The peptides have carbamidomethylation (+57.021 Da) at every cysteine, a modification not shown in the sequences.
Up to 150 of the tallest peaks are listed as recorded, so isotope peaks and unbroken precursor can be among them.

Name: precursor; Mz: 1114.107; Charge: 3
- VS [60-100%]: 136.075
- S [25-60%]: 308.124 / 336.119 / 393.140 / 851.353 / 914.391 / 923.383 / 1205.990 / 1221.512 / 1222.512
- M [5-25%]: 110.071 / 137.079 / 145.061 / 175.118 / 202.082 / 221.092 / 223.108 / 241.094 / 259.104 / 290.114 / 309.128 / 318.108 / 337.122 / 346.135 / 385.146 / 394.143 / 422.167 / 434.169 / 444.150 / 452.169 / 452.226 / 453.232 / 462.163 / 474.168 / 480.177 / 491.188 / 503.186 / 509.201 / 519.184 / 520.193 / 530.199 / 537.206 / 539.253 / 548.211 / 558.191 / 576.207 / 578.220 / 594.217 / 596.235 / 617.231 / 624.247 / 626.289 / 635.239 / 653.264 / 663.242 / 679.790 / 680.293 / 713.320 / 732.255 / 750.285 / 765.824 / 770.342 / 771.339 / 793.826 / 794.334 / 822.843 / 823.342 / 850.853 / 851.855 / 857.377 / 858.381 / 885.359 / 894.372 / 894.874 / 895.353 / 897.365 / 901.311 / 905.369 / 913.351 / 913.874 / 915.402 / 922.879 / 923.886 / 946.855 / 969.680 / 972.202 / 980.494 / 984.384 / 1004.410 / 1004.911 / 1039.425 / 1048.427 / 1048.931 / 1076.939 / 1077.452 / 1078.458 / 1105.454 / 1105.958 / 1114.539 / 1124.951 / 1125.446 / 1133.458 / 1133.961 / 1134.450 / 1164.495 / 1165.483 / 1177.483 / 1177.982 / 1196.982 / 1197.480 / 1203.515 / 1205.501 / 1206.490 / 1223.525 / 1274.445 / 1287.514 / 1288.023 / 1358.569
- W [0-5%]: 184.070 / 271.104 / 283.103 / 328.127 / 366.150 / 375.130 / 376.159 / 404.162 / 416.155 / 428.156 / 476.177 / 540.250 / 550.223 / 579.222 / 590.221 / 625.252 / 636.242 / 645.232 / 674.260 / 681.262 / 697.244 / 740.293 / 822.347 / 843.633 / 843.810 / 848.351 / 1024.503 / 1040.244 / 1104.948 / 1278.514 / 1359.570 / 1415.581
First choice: (fo)-GSYGSGGSSYGSGGGSYGSGGGGGGHGSYGSGSSSGGYR, 55% / GSYGSGGSS(fo)YGSGGGSYGSGGGGGGHGSYGSGSSSGGYR, 5% / GSYGS(fo)GGSSYGSGGGSYGSGGGGGGHGSYGSGSSSGGYR, 5% / GS(fo)YGSGGSSYGSGGGSYGSGGGGGGHGSYGSGSSSGGYR, 5% / another sequence or form, 30%
Observed mass: 3339.299 Da
Fragment ions, taking the likeliest candidate: 136.08 -> imm. Y, 914.39 -> y10, 1221.51 -> y13, 393.14 -> b4, 336.12 -> b3, 1222.51 -> y13 isotope, 923.38 -> y22++ isotope, 308.12 -> a3, 1077.45 -> y11, 915.40 -> y10 isotope, 1133.96 -> y27++ isotope, 519.18 -> b6-H2O, 770.34 -> y8, 175.12 -> y1, 1196.98 -> y29-NH3++, 626.29 -> y6, 857.38 -> y9, 318.11 -> b3-H2O, 922.88 -> y22++, 480.18 -> b5, 923.89 -> y22++ 2nd isotope, 894.87 -> y21++ isotope, 1078.46 -> y11 isotope, 539.25 -> y5, 713.32 -> y7, 894.37 -> y21++, 1223.53 -> y13 2nd isotope, 1164.50 -> y12, 452.23 -> y4, 594.22 -> b7, 771.34 -> y8 isotope, 462.16 -> b5-H2O, 850.85 -> y20++, 1358.57 -> y14, 394.14 -> b4 isotope, 202.08 -> int(GSG), 913.87 -> y22-H2O++, 576.21 -> b7-H2O, 259.10 -> int(GSGG), 1197.48 -> y29-NH3++ isotope, 337.12 -> b3 isotope, 1004.41 -> y23++, 145.06 -> a2, 858.38 -> y9 isotope, 1125.45 -> y27-NH3++ isotope, 885.36 -> y21-H2O++, 137.08 -> imm. Y isotope, 1133.46 -> y27++, 663.24 -> b8-H2O, 897.37 -> y10-NH3, 1124.95 -> y27-NH3++, 1205.50 -> y29++, 110.07 -> imm. H, 453.23 -> y4 isotope, 520.19 -> b6-H2O isotope, 1203.52 -> y13-H2O, 793.83 -> y18++, 679.79 -> y14++, 309.13 -> int(GGGH), 221.09 -> int(YG), 1039.43 -> y24-NH3++, 1278.51 -> y30-NH3++, 375.13 -> b4-H2O, 184.07 -> int(GSG-H2O), 1415.58 -> y15, 1359.57 -> y14 isotope, 822.35 -> y19++, 1104.95 -> y26++

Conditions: The specimen is from Mus musculus. Sample conditions: material: keratinocytes; genotype: Cre-inducible TurboID-MAP3K1 transgenic. Proteins were cut into peptides with trypsin. Fragmentation was carried out by HCD, with Orbitrap Eclipse as the instrument.